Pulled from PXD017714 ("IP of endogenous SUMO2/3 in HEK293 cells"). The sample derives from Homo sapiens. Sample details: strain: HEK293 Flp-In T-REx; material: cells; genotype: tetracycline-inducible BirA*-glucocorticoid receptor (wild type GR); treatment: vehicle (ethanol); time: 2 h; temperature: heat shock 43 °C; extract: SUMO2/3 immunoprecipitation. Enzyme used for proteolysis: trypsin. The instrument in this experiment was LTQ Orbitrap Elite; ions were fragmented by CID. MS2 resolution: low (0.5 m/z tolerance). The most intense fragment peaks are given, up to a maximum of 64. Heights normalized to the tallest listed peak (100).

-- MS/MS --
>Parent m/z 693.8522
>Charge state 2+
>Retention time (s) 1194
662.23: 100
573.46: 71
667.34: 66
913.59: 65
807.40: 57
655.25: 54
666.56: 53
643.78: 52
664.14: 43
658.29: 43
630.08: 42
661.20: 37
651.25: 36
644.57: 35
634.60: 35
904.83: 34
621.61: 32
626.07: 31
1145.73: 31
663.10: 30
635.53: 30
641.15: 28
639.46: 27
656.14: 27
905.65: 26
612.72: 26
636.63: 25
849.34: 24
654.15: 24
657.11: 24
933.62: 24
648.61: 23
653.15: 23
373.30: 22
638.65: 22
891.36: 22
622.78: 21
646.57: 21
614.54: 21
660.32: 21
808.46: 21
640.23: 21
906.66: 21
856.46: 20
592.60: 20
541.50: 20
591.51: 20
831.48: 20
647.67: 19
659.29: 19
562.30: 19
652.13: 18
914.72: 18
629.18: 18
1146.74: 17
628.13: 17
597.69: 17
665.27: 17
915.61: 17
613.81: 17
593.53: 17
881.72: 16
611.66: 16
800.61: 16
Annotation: y3 at 373.30, y10^2 at 573.46, y5 at 614.54, y11^2 at 630.08, b6 at 658.29, b6 M+1 at 659.29, y8 at 933.62, y10 at 1145.73, y10 M+1 at 1146.74
Rank 1: KLPDGM(ox)DQLPEK [fairly confident]
PTMs: oxidation on M6
Elemental formula: C59H99N15O21S
Monoisotopic mass: 1385.6861 Da
Precursor mass error: +2.7 ppm
Backbone bonds with an ion: 6 of 11
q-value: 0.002
Protein match: MORC family CW-type zinc finger protein 3 (MORC3, Q14149)
Location: 421-432
Protein's organism: Homo sapiens
Neutral mass: 1385.690 Da